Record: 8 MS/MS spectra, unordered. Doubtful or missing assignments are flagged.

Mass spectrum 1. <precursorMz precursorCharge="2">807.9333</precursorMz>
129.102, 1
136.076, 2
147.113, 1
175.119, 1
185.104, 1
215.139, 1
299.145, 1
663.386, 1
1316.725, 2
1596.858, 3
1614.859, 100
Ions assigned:
175.119  y1
1316.725  y12
185.104  b1
299.145  b2
1614.859  parent
136.076  Y immonium
Candidates:
1) (fo)-RNPEIVSSLPVGYR - 40%
Observed mass: 1613.852 Da

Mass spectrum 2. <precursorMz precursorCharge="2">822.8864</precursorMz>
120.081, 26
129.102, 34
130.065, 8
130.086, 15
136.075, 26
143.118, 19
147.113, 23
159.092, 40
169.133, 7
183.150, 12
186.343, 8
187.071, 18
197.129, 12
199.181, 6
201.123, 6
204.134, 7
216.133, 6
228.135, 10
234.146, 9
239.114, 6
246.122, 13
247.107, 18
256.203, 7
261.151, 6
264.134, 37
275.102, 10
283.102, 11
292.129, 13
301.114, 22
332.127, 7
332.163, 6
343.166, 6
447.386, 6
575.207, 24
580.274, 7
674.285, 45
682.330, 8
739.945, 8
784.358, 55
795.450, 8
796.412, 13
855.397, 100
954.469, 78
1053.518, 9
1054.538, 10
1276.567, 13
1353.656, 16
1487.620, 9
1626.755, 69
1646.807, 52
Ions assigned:
147.113  y1
204.134  y2
580.274  y5
784.358  y7
855.397  y8
954.469  y9
1353.656  y13
292.129  b2
129.102  y1-H2O
130.086  y1-NH3
275.102  b2-NH3
332.127  b3-NH3
575.207  b5-NH3
674.285  b6-NH3
1276.567  b12-H2O
264.134  a2
187.071  internal-GE
228.135  internal-VAG
283.102  internal-GEN-H2O
301.114  internal-GEN
120.081  F immonium
136.075  Y immonium
Candidates:
1) QYGENVVAGFS(fo)NFGK - 85%
Calculated mass: 1643.7580 Da | Mass error: +0.2 ppm | Backbone bonds with an ion: 7 of 14 | Observed mass: 1643.758 Da | Order not fixed by the main ion series: Q1-Y2, G3-V6, G9-F10, S11-F13

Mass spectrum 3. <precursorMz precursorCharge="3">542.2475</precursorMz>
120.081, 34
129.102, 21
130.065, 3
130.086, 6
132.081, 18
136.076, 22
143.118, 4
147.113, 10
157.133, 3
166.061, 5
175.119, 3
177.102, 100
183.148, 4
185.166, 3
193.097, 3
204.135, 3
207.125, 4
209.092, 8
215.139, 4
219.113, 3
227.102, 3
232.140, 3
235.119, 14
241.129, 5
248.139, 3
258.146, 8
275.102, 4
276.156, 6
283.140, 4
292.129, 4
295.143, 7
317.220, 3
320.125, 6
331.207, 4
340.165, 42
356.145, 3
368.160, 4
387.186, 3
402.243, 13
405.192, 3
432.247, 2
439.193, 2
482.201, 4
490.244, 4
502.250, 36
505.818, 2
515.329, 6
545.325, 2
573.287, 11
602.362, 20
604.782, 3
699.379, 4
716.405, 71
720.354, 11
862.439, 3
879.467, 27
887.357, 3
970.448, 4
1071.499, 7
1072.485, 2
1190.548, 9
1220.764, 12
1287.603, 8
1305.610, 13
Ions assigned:
147.113  y1
276.156  y2
405.192  y3
502.250  y4
573.287  y5
720.354  y6
970.448  y8
1071.499  y9
604.782  y10++
1305.610  y11
320.125  b2
129.102  y1-H2O
130.086  y1-NH3
258.146  y2-H2O
387.186  y3-H2O
1190.548  y10-H2O
1287.603  y11-H2O
177.102  a1
292.129  a2
207.125  internal-PH-CO
209.092  internal-PE-H2O
219.113  internal-FA
227.102  internal-PE
235.119  internal-PH
356.145  internal-PEE
120.081  F immonium
136.076  Y immonium
Candidates:
1) (cam)-FDPHTSYFAPEEK - 45%
2) FD(cam)PHTSYFAPEEK - 25%
Observed mass: 1623.721 Da

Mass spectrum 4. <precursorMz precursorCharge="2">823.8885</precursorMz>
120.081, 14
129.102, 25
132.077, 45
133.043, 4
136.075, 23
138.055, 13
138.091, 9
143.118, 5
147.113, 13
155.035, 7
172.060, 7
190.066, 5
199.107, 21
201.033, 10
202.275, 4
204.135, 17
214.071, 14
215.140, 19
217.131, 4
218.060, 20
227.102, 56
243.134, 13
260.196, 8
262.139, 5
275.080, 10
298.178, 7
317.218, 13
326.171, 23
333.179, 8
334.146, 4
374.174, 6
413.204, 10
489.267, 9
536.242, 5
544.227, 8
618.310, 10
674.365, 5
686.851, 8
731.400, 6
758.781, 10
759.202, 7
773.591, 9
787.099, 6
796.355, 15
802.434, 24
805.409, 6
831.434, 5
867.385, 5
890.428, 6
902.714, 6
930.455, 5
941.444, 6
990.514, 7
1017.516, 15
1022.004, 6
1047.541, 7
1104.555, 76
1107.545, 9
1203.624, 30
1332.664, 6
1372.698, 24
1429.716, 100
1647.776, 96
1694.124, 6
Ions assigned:
147.113  y1
262.139  y2
1017.516  y9
1332.664  y12
1429.716  y13
218.060  b2
129.102  y1-H2O
190.066  a2
133.043  C(cam) immonium
Candidates:
1) GC(cam)PSLDAD(cam)KDGVLDK - 15%
2) GC(cam)PSLDADKD(cam)GVLDK - 15%
Observed mass: 1645.762 Da

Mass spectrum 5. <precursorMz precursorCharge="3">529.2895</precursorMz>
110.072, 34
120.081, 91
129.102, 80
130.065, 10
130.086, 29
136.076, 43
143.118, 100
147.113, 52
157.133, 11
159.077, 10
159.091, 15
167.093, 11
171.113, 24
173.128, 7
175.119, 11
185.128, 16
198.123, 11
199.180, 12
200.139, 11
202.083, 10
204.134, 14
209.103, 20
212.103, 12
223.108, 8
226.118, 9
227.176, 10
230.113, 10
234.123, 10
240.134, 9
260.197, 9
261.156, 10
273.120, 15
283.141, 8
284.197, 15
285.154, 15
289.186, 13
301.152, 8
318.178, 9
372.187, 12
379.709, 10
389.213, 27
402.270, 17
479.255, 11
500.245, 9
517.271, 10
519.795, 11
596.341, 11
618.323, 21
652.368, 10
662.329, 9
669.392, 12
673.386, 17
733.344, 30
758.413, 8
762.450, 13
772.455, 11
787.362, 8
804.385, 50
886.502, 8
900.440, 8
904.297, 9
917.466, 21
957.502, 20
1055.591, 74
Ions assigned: none
Candidates: no reliable match
Observed mass: 1584.847 Da

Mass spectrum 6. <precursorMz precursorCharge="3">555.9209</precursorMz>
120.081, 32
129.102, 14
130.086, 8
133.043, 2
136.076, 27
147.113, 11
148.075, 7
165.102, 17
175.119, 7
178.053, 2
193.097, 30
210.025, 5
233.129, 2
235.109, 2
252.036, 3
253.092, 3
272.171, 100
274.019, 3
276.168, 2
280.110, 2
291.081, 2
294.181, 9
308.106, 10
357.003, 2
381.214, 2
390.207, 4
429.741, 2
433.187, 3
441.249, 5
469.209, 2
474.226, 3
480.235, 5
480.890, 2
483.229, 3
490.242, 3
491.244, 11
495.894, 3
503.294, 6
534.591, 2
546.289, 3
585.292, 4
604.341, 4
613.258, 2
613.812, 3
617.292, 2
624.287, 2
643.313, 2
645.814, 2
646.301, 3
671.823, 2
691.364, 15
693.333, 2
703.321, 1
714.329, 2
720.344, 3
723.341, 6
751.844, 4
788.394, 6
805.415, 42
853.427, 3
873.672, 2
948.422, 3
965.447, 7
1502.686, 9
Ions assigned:
147.113  y1
294.181  y2
441.249  y3
693.333  y5
617.292  y9++
703.321  y10++
1502.686  y11
751.844  y11++
613.258  b9++
129.102  y1-H2O
130.086  y1-NH3
585.292  y9-CH4SO++
233.129  a2
534.591  parent-CH4SO+++
120.081  F immonium
136.076  Y immonium
Candidates:
1) YPD(cam)HM(ox)KQHDFFK - 45%
2) YPDH(cam)M(ox)KQHDFFK - 20%
Observed mass: 1664.741 Da

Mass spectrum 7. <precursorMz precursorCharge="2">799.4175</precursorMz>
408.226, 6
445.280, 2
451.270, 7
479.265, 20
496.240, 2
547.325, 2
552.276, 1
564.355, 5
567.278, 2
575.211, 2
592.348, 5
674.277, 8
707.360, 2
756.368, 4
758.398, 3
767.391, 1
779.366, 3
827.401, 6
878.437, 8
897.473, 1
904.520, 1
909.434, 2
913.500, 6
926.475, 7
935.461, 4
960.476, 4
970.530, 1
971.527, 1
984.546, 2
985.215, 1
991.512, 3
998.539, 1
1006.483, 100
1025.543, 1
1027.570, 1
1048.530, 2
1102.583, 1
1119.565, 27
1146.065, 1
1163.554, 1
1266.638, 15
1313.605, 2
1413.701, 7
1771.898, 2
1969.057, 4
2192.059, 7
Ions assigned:
496.240  y4
567.278  y5
909.434  y8
1006.483  y9
1119.565  y10
1266.638  y11
1413.701  y12
707.360  y12++
479.265  b4
592.348  b5
1102.583  b10
451.270  a4
564.355  a5
408.226  internal-IFF
Candidates:
1) AIFFLPS(fo)NLAYGEK - 85%
Calculated mass: 1596.8188 Da | Mass error: +1.0 ppm | Backbone bonds with an ion: 7 of 13 | Observed mass: 1596.820 Da | Order not fixed by the main ion series: A1-I2, S7-L9, Y11-K14

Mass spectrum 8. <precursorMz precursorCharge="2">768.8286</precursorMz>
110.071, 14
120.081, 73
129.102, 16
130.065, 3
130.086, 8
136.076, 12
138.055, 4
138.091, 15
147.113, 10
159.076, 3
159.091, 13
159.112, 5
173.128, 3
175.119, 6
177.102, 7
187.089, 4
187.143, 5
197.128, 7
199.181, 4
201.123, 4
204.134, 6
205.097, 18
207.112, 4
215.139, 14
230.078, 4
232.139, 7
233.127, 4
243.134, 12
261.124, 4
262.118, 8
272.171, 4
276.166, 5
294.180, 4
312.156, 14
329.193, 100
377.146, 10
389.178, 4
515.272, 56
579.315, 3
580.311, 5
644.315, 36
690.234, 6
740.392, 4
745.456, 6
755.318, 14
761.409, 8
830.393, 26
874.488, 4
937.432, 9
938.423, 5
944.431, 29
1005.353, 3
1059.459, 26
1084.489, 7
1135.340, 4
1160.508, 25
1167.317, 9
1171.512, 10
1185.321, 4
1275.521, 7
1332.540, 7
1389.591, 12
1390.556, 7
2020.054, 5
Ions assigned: none
Candidates: no reliable match
Observed mass: 1535.643 Da

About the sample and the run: organism=Flavobacterium johnsoniae. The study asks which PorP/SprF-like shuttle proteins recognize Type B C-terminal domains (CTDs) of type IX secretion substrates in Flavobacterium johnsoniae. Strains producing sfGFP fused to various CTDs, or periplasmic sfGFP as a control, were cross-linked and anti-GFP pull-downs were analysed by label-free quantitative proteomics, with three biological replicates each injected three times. Digestion enzyme: trypsin. Source instrument: Q Exactive Plus. Where isotope peaks gave a fragment's charge, it was converted to its singly charged m/z.